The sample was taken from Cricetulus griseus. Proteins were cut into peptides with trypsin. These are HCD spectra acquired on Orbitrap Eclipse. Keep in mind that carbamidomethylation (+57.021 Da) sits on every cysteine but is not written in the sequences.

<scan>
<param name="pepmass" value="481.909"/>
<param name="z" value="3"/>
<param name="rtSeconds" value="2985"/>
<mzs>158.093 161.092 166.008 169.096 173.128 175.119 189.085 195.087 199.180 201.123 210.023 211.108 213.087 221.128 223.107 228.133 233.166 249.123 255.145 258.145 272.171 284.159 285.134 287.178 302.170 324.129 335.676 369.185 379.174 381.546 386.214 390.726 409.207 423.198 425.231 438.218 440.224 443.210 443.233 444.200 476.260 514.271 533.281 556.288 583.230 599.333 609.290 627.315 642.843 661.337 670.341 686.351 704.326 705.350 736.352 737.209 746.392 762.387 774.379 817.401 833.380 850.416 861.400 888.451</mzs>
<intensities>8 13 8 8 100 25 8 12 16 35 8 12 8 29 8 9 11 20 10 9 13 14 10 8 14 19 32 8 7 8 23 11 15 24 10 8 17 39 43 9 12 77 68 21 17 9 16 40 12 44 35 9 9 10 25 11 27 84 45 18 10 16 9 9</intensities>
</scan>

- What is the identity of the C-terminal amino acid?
  R (arginine).

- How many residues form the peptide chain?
  Length: 12 residues.

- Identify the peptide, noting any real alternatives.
  RGNDIAFHFNPR
Estimated probability: 99%

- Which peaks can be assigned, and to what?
  - y1+, 175.119
- y2+, 272.171
- y3+, 386.214
- y4+, 533.281
- y5+, 670.341
- y5++, 335.676
- y6+, 817.401
- y6++, 409.207
- y7+, 888.451
- b5+, 556.288
- b6+, 627.315
- b7+, 774.379
- y1-NH3+, 158.093
- y2-NH3+, 255.145
- y3-NH3+, 369.185
- a7+, 746.392

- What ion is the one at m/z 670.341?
  m/z: 670.341 | Ion: y5+ | Description: the last 5 residues (HFNPR), charge 1+